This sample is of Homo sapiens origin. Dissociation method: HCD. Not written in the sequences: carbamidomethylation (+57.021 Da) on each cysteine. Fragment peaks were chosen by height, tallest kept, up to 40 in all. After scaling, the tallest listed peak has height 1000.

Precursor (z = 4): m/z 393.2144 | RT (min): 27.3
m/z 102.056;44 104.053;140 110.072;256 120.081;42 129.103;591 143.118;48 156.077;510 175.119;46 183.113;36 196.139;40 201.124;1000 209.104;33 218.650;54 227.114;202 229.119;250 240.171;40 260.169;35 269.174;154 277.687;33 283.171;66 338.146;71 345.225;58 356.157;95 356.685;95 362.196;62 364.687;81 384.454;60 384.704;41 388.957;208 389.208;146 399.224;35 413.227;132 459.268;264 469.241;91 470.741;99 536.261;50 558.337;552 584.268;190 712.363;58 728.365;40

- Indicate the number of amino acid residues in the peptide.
  Residue count: 13.

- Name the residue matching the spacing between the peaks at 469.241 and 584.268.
  For a gap of 115.027, the match is aspartate (D), with residue mass 115.027.

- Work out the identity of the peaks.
  102.056 [Imm-E]; 104.053 [Imm-M]; 110.072 [Imm-H]; 129.103 [b2^2+]; 156.077 [y1]; 201.124 [internal DL-CO]; 209.104 [y2-H2O]; 227.114 [y2]; 229.119 [internal DL]; 240.171 [b2-NH3]; 338.146 [y3-H2O]; 356.157 [y3]; 356.685 [y6^2+]; 364.687 [b6-NH3^2+]; 388.957 [precursor-NH3^4+]; 389.208 [precursor-NH3^4+ 13C]; 413.227 [y7^2+]; 469.241 [y4]; 470.741 [y8^2+]; 536.261 [y9^2+]; 584.268 [y5]; 712.363 [y6]; 728.365 [b6-NH3]

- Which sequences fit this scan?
  1) KKLEMDLKDLEAH | very strong